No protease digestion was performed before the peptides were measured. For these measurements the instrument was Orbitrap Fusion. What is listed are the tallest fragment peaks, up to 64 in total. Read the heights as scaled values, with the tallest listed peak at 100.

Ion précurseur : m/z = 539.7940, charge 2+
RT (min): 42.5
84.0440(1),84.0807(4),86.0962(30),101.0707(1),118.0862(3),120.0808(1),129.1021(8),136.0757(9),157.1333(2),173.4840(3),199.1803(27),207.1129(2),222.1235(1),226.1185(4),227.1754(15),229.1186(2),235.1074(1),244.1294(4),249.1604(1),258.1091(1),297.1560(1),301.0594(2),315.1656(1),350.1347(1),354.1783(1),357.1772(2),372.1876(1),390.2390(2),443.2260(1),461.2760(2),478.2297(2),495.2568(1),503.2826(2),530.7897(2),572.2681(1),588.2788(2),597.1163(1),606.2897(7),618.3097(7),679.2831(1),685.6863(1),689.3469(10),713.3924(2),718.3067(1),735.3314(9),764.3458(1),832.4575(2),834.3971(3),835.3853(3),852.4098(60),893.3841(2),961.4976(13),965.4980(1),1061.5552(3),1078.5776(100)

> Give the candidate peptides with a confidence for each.
LIYADKQEV
Estimated confidence: 99%
Other possibilities: -

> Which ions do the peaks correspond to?
immonium E-H2O = 84.0440, immonium K-NH3 = 84.0807, immonium L/I = 86.0962, immonium Q = 101.0707, y1 = 118.0862, immonium Y = 136.0757, a2 = 199.1803, internal YA-CO = 207.1129, b2 = 227.1754, y2-H2O = 229.1186, internal YA = 235.1074, internal DK = 244.1294, internal QE = 258.1091, internal ADK = 315.1656, internal YAD = 350.1347, y3-H2O = 357.1772, internal DKQ = 372.1876, b3 = 390.2390, internal ADKQ = 443.2260, b4 = 461.2760, internal YADK = 478.2297, y4 = 503.2826, p-H2O^2 = 530.7897, y5 = 618.3097, y6 = 689.3469, b7 = 832.4575, y7-H2O = 834.3971, y7-NH3 = 835.3853, y7 = 852.4098, b8 = 961.4976, y8 = 965.4980, p = 1078.5776

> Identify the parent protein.
Ubiquitin-protein ligase E3C (UBE3C, Q15386), residues 705 to 713.

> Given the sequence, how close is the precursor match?
The deviation from the calculated m/z of 539.7926 is +2.6 ppm.

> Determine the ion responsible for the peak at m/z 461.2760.
m/z 461.2760 represents b4, namely the first 4 residues (LIYA), charge 1+.